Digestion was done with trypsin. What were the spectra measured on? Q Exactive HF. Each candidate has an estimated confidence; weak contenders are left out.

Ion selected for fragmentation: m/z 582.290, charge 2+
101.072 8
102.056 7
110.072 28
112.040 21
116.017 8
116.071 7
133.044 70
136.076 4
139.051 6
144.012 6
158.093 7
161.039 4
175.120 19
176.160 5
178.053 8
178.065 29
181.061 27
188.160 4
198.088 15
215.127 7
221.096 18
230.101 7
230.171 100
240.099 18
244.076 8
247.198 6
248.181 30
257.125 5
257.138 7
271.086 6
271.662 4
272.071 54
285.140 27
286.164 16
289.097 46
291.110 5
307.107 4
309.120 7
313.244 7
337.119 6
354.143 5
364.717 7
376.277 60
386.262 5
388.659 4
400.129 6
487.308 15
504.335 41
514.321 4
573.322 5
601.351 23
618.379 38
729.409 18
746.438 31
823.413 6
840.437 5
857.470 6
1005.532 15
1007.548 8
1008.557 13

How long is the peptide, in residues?
It has 7 residues.

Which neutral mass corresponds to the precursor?
It comes to 1162.565 Da, via (m/z − 1.00728) × 2.

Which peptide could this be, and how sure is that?
(ac)-SC(cam)QQNQK(tmt) (confident)

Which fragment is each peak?
230.17 is whole tag; 133.04 is imm. C(cam); 376.28 is y1+; 272.07 is b2-H2O+; 504.34 is y2+; 618.38 is y3+; 746.44 is y4+; 601.35 is y3-NH3+; 729.41 is y4-NH3+; 487.31 is y2-NH3+; 101.07 is imm. Q; 102.06 is a1+; 857.47 is y5-NH3+; 400.13 is b3-H2O+

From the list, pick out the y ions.
y1, y2, y3 and y4.

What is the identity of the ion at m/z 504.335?
m/z 504.335 = y2+; the last 2 residues (QK), charge 1+.

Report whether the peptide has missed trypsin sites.
No, none.